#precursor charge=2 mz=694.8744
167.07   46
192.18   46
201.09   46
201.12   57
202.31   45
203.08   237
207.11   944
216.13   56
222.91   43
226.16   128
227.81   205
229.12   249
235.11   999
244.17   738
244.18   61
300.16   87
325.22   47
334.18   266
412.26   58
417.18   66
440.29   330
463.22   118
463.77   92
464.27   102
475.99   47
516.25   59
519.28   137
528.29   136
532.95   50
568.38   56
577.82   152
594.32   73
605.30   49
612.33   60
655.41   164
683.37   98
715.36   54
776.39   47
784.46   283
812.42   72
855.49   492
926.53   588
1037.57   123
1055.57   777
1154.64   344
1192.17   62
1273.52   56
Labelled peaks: {"201.09": "EA internal", "201.12": "VE-CO internal", "207.11": "a2", "216.13": "SK internal", "226.16": "y2-H2O", "229.12": "VE internal", "235.11": "b2", "244.17": "y2", "300.16": "VEA internal", "325.22": "y3-H2O", "334.18": "b3", "412.26": "SKPV internal", "440.29": "y4", "463.22": "b4", "463.77": "y9 2+", "464.27": "y9 2+ iso1", "516.25": "b5-H2O", "519.28": "y10-H2O 2+", "528.29": "y10 2+", "568.38": "y5", "577.82": "y11 2+", "605.30": "b6", "655.41": "y6", "784.46": "y7", "855.49": "y8", "926.53": "y9", "1037.57": "y10-H2O", "1055.57": "y10", "1154.64": "y11"}
Putative peptide: SFVEAAESKPVPK
Certainty: near certain, 99%
Runners-up: n/a
Mods: none | Molecular formula: C63H101N15O20 | Bond coverage: 9 of 12 | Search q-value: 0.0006 | Precursor neutral mass: 1387.734 Da

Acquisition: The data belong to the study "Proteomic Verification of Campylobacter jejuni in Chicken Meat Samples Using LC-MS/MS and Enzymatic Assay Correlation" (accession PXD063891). The sample: material: bacterial colonies isolated from retail chicken meat; medium: selective agar, microaerobic, 37 °C; extract: whole-cell lysate, in-gel trypsin digest. Peptides were produced with trypsin as the protease. Tandem mass spectra were obtained on Orbitrap Exploris 240.